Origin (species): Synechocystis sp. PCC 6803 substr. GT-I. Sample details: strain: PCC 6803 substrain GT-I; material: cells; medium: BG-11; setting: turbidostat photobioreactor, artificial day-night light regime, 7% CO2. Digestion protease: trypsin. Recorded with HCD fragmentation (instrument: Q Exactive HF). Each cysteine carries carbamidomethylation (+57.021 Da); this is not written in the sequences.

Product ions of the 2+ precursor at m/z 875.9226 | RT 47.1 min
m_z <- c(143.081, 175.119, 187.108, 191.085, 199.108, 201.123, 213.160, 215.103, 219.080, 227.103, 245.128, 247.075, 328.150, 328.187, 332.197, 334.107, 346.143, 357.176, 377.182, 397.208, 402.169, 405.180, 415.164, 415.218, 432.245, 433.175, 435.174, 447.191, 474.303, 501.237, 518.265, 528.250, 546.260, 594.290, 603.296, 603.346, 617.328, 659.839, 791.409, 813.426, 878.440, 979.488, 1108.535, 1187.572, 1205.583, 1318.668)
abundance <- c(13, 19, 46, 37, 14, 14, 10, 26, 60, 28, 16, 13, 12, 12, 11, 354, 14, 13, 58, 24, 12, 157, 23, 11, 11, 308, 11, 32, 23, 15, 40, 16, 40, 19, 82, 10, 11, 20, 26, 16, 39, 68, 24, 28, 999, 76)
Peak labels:
| m/z | ion |
|---|---|
| 175.119 | y1 |
| 474.303 | y4 |
| 603.346 | y5 |
| 791.409 | y7 |
| 878.440 | y8 |
| 979.488 | y9 |
| 1108.535 | y10 |
| 1205.583 | y11 |
| 603.296 | y11++ |
| 1318.668 | y12 |
| 659.839 | y12++ |
| 219.080 | b2 |
| 334.107 | b3 |
| 433.175 | b4 |
| 546.260 | b5 |
| 1187.572 | y11-H2O |
| 594.290 | y11-H2O++ |
| 415.164 | b4-H2O |
| 528.250 | b5-H2O |
| 191.085 | a2 |
| 405.180 | a4 |
| 518.265 | a5 |
| 187.108 | int. DV-CO |
| 199.108 | int. PE-CO |
| 201.123 | int. TV |
| 213.160 | int. VI |
| 215.103 | int. DV |
| 227.103 | int. PE |
| 247.075 | int. MD |
| 328.150 | int. PET |
| 328.187 | int. DVI |
| 346.143 | int. MDV |
Sequence: SMDVIPETSGMETVVR
ID confidence: 99%
Modified residues: none | Formula: C72H123N19O27S2 | Monoisotopic mass: 1749.8277 Da | Intensity explained: 91% | Bond coverage: 11 of 15 | Protein match: Sll0149 protein (sll0149, P74452) | Organism: Synechocystis sp. | Neutral mass: 1749.831 Da